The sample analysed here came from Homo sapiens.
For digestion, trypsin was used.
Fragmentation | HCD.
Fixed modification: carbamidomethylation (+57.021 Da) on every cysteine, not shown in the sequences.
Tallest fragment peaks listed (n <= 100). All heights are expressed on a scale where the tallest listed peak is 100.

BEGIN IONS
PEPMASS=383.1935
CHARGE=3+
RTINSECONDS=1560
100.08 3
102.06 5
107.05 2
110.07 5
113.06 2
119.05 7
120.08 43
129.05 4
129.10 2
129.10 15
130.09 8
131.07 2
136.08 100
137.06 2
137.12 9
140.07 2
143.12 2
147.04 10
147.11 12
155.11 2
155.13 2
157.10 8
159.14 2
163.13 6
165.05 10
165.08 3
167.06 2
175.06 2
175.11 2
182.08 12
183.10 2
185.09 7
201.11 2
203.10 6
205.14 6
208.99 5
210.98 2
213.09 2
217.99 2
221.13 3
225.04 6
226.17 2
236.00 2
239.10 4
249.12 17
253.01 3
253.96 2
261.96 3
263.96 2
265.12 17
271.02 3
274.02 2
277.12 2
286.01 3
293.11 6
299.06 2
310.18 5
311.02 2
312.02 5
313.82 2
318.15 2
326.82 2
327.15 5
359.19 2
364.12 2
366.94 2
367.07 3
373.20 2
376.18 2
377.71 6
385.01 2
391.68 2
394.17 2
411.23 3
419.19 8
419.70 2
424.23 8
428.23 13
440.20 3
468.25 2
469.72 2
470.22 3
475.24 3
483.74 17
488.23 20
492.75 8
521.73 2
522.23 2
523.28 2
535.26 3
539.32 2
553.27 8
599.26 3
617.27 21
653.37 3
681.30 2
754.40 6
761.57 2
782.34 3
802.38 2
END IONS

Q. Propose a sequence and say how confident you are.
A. YETTNKTYK
Certainty: confident, 99%
Other candidates: nothing close

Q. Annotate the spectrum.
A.
- imm Y, 136.08
- y8-H2O²⁺, 483.74
- a2, 265.12
- y1-H2O, 129.10
- y7²⁺, 428.23
- y1, 147.11
- y1-NH3, 130.09
- y8²⁺, 492.75
- y6, 754.40
- y6²⁺, 377.71
- b2, 293.11
- imm E, 102.06
- y2, 310.18
- y5, 653.37
- y3, 411.23
- y4, 539.32
- b7²⁺, 419.70
- b3, 394.17

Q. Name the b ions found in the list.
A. b2, b3 and b7.

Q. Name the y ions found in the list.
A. y1, y2, y3, y4, y5, y6, y7 and y8.

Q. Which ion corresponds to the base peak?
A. Ion: imm Y. m/z: 136.08. Corresponds to the immonium ion of tyrosine.

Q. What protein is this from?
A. Lysosome-associated membrane glycoprotein 2 (LAMP2, P13473), residues 54 to 62.